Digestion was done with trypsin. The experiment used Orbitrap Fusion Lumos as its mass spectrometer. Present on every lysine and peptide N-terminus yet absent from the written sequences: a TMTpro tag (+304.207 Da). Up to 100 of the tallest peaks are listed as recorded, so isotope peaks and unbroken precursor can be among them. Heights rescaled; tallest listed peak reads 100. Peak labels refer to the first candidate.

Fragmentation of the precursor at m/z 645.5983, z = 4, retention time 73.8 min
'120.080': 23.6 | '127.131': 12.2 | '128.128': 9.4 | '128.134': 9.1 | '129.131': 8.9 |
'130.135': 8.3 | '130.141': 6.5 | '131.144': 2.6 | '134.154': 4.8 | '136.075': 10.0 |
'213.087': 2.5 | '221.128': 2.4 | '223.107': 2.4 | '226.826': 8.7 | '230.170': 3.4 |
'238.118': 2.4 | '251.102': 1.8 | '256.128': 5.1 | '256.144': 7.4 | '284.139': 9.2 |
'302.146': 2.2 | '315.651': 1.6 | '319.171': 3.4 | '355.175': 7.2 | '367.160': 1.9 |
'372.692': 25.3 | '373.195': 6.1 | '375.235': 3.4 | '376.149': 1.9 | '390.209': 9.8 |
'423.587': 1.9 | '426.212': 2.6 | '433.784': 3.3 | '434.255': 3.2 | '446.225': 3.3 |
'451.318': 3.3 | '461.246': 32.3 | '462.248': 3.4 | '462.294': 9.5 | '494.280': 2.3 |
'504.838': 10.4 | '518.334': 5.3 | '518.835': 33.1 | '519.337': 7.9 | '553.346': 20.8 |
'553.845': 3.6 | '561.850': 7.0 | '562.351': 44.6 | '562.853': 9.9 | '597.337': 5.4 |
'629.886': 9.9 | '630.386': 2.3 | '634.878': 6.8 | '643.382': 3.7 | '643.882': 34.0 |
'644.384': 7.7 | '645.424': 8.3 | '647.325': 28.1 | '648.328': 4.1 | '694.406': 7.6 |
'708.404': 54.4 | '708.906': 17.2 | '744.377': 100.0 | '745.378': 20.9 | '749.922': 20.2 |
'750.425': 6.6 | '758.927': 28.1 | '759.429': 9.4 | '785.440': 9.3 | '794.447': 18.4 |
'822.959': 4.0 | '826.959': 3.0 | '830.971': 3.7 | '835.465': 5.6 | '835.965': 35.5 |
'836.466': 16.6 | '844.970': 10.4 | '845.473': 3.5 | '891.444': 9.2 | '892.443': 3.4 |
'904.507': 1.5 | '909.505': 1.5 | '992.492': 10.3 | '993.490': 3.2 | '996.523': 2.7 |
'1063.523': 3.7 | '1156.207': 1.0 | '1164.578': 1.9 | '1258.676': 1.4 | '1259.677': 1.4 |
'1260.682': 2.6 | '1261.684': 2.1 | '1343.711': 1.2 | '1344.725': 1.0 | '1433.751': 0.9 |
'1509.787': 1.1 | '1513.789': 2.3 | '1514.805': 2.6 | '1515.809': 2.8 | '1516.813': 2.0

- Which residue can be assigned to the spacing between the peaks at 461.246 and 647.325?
  Subtraction gives 186.079, which matches the residue mass of tryptophan (W) (186.079).

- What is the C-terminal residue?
  R = arginine.

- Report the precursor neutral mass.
  2578.364 Da, found by subtracting 1.00728 from the m/z and multiplying the difference by 4.

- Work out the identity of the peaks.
  120.080 (F immonium), 127.131 (reporter), 128.128 (reporter), 128.134 (reporter), 129.131 (reporter), 130.135 (reporter), 130.141 (reporter), 131.144 (reporter), 134.154 (reporter), 136.075 (Y immonium), 223.107 (int(SY-CO)), 251.102 (int(SY)), 256.144 (int(PW-CO)), 284.139 (int(PW)), 302.146 (y3-NH3), 315.651 (y6-NH3^2+), 319.171 (y3), 355.175 (int(PWA)), 372.692 (y7^2+), 373.195 (y7^2+ 13C), 390.209 (y4), 426.212 (int(PWAA)), 433.784 (b2^2+), 434.255 (b1), 446.225 (y8^2+), 461.246 (y5), 462.248 (y5 13C), 462.294 (b3^2+), 518.835 (b4^2+), 519.337 (b4^2+ 13C), 553.346 (b5-H2O^2+), 553.845 (b5-H2O^2+ 13C), 562.351 (b5^2+), 562.853 (b5^2+ 13C), 634.878 (b6-H2O^2+), 643.882 (b6^2+), 644.384 (b6^2+ 13C), 647.325 (y6), 648.328 (y6 13C), 708.404 (b7^2+), 708.906 (b7^2+ 13C), 744.377 (y7), 745.378 (y7 13C), 749.922 (b8-H2O^2+), 750.425 (b8-H2O^2+ 13C), 758.927 (b8^2+), 759.429 (b8^2+ 13C), 785.440 (b9-H2O^2+), 794.447 (b9^2+), 835.965 (b10-H2O^2+), 836.466 (b10-H2O^2+ 13C), 844.970 (b10^2+), 845.473 (b10^2+ 13C), 891.444 (y8), 892.443 (y8 13C), 909.505 (b11-H2O^2+), 992.492 (y9), 993.490 (y9 13C), 1063.523 (y10), 1164.578 (y11)

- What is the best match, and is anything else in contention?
  EKGISYETATFPWAASGR
Certainty: 0.99
Alternative assignments: n/a

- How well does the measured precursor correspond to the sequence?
  Since the calculated m/z is 645.5992, the error works out to -1.4 ppm.

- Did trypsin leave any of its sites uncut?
  1, namely after K2.

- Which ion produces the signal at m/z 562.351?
  Assignment for m/z 562.351: b5^2+, i.e. the first 5 residues (EKGIS), charge 2+.